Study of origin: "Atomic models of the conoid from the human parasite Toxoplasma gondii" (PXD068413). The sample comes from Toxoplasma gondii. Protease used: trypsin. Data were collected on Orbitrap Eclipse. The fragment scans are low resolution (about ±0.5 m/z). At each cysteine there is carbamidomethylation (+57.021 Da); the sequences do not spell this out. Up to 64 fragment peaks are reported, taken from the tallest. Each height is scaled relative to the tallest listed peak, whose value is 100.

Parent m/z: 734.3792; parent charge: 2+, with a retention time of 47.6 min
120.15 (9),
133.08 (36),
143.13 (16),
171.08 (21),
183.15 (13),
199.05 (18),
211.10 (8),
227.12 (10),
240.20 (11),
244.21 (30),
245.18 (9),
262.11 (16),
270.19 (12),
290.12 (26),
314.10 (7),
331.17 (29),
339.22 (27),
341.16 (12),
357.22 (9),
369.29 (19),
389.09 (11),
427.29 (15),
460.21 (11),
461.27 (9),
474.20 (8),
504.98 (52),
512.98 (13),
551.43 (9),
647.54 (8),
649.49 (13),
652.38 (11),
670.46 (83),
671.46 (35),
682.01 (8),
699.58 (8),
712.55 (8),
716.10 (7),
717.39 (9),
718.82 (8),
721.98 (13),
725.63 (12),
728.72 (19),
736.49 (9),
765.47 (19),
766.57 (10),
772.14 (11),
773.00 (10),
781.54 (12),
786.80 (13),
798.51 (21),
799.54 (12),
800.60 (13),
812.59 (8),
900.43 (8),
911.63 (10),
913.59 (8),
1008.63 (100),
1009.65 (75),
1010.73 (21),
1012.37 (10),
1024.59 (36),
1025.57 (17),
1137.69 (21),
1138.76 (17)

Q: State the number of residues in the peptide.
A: 13 amino acid residues.

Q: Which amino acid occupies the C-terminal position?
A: K, that is, lysine.

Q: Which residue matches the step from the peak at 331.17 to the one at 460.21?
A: gap=129.04; residue=glutamate (E); residue mass=129.04

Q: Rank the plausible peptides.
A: VACEPLQPSELPK (confidence 0.99)

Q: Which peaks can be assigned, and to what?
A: 1008.63 (y(9)), 670.46 (y(6)), 1009.65 (y(9) 13C), 504.98 (y(9)++), 671.46 (y(6) 13C), 244.21 (y(2)), 331.17 (b(3)), 339.22 (y(3)-H2O), 798.51 (y(7)), 1137.69 (y(10)), 171.08 (b(2)), 1138.76 (y(10) 13C), 143.13 (a(2)), 649.49 (y(11)++), 799.54 (y(7) 13C), 725.63 (prec-H2O++), 652.38 (b(6)-H2O or y(6)-H2O), 460.21 (b(4)), 911.63 (y(8)), 357.22 (y(3)), 314.10 (b(3)-NH3)

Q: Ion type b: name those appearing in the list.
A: b2, b3 and b4.

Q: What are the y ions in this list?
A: y2, y3, y6, y7, y8, y9, y10 and y11.

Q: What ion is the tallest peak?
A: m/z 1008.63 is identified as y(9), representing the last 9 residues (PLQPSELPK), charge 1+.

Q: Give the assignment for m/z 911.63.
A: Identity of m/z 911.63: y(8) - the last 8 residues (LQPSELPK), charge 1+.